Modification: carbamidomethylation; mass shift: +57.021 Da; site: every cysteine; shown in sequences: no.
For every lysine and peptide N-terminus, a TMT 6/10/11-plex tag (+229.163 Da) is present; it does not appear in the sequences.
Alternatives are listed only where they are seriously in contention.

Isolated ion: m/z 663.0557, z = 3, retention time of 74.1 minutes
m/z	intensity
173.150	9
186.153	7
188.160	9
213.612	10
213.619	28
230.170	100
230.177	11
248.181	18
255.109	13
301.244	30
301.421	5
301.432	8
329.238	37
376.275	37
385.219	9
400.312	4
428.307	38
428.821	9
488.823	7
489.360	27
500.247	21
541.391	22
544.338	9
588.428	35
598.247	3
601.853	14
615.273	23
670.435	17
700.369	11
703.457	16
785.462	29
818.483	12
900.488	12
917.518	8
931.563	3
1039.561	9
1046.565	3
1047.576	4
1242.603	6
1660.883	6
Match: VVIEDDRIDDVLK
Confidence in the match: 99%
Modifications: only the fixed ones | Molecular formula: C82[13C]8H153N19[15N]2O28 | Monoisotopic mass: 1986.1403 Da | Intensity explained: 72% | Neutral mass: 1986.145 Da | Residues the ladder does not order: none
Fragment ions: 376.275 = y1 | 489.360 = y2 | 588.428 = y3 | 703.457 = y4 | 818.483 = y5 | 931.563 = y6 | 544.338 = y7²⁺ | 601.853 = y8²⁺ | 329.238 = b1 | 428.307 = b2 | 541.391 = b3 | 670.435 = b4 | 785.462 = b5 | 900.488 = b6 | 700.369 = b10²⁺ | 1039.561 = b7-NH3 | 301.244 = a1 | 400.312 = a2 | 385.219 = DRI internal | 500.247 = DDRI internal | 230.170 = intact tag

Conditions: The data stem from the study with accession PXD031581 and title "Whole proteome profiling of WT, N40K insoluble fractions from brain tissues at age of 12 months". Organism of origin: Mus musculus. Sample conditions: run type: fraction series; material: hippocampus; time: 12 months of age; extract: RIPA-insoluble fraction (8 M urea, 2% SDS); tmt mix: wild type and N40K transgenic; fraction: 34. For digestion, trypsin was used. Which instrument and fragmentation? Q Exactive HF and HCD.